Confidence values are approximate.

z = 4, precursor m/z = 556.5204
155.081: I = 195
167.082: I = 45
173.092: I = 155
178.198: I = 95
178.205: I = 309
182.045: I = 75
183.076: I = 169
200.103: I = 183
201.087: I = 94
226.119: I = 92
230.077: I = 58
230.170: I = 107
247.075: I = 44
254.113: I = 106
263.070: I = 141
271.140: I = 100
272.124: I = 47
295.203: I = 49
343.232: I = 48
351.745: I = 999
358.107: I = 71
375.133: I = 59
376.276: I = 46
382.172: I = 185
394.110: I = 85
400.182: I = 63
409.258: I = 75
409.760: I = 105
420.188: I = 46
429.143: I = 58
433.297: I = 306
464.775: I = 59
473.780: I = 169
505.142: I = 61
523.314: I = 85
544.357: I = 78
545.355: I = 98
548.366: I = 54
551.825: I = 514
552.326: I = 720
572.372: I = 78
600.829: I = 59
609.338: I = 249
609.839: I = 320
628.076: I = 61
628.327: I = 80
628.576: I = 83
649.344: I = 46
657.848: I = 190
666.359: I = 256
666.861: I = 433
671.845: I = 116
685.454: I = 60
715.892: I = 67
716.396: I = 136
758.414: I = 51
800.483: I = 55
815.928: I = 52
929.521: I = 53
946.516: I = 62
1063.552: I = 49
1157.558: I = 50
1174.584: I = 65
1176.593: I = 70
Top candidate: EAAQMDM[Oxidation]VNDGVEDLRGK[TMT6plex]
Probability: 0.70
Other contenders: EAAQM[Oxidation]DMVNDGVEDLRGK[TMT6plex] 0.25
The fragments leave the site open.
Labelled peaks (first sequence): {"y1": 376.276, "y2": 433.297, "y3(2+)": 295.203, "y4(2+)": 351.745, "y5(2+)": 409.258, "y6(2+)": 473.780, "y7(2+)": 523.314, "y8(2+)": 551.825, "y9(2+)": 609.338, "y10(2+)": 666.359, "y11(2+)": 715.892, "b2": 201.087, "b3": 272.124, "b4": 400.182, "y3-NH3": 572.372, "y4-NH3": 685.454, "y4-NH3(2+)": 343.232, "y5-NH3": 800.483, "y6-NH3": 929.521, "y6-H2O(2+)": 464.775, "y9-NH3(2+)": 600.829, "y10-NH3(2+)": 657.848, "b2-H2O": 183.076, "b3-H2O": 254.113, "b4-H2O": 382.172, "a2": 173.092, "int. AQ": 200.103, "int. ND": 230.077, "int. MD": 247.075, "int. DM[Oxidation]": 263.070, "int. AAQ": 271.140, "int. QMD": 375.133, "int. MDM[Oxidation]": 394.110, "cleaved tag": 230.170, "y9(2+) 13C": 609.839}

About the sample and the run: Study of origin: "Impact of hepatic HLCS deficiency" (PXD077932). Biological source: Mus musculus. Conditions of this sample: run type: fraction series; material: liver; genotype: Hlcs floxed; time: 24 h fasted; tmt mix: eGFP-injected control and iCre-injected Hlcs liver knockout; fraction: 13. Enzyme used for proteolysis: trypsin. Run on Orbitrap Fusion Lumos, fragmented with HCD.